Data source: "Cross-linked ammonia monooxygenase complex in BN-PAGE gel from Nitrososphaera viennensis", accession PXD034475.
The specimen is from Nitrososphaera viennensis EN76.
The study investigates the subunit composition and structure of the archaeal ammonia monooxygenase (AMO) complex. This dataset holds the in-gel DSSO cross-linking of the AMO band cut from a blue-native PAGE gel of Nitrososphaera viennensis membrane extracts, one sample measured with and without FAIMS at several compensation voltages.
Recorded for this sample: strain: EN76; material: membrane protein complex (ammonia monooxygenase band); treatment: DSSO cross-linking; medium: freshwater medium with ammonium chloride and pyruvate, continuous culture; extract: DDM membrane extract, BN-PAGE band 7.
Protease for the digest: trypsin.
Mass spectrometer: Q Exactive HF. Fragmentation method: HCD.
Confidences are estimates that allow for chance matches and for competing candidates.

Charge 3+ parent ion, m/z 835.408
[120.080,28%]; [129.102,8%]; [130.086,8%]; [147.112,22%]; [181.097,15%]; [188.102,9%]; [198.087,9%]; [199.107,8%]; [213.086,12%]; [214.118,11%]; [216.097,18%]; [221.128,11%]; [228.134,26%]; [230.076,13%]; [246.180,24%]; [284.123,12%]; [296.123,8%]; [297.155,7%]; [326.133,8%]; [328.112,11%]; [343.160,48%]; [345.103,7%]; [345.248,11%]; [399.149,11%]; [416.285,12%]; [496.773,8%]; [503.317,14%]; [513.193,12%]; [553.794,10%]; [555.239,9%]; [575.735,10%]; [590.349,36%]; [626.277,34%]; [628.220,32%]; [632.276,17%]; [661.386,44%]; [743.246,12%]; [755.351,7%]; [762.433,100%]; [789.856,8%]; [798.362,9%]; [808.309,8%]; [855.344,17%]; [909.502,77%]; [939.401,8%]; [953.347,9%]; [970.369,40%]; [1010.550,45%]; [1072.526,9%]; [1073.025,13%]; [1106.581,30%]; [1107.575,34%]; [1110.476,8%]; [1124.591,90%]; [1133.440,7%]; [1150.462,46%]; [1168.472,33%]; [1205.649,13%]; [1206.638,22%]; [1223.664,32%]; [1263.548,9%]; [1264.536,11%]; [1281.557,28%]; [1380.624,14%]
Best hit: INDPDANN(deam)DPTLVNTFTASSAVVK, probability 60%; else INDPDAN(deam)NDPTLVNTFTASSAVVK, probability 40%
Protein: Uncharacterized protein (NVIE_016740, A0A060HS03)
Position in protein: 212-235
Organism: Nitrososphaera viennensis
Marked peaks for the leading candidate:
147.112 y1
246.180 y2
345.248 y3
416.285 y4
503.317 y5
590.349 y6
661.386 y7
762.433 y8
909.502 y9
1010.550 y10
1124.591 y11
1223.664 y12
228.134 b2
343.160 b3
555.239 b5
626.277 b6
855.344 b8
970.369 b9
1168.472 b11
1281.557 b12
1380.624 b13
129.102 y1-18
130.086 y1-17
496.773 y10-18(2+)
1106.581 y11-18
1107.575 y11-17
553.794 y11-18(2+)
1205.649 y12-18
1206.638 y12-17
1072.526 y21-18(2+)
1073.025 y21-17(2+)
326.133 b3-17
953.347 b9-17
1150.462 b11-18
1263.548 b12-18
1264.536 b12-17
181.097 int(PT-18)
188.102 int(NT-28)
198.087 int(NT-18)
199.107 int(PT)
213.086 int(DP)
214.118 int(VN)
216.097 int(NT)
230.076 int(ND)
284.123 int(PDA)
328.112 int(DPD)
345.103 int(NN(deam)D)
399.149 int(DPDA)
513.193 int(PDANN(deam))
628.220 int(PDANN(deam)D)
120.080 imm(F)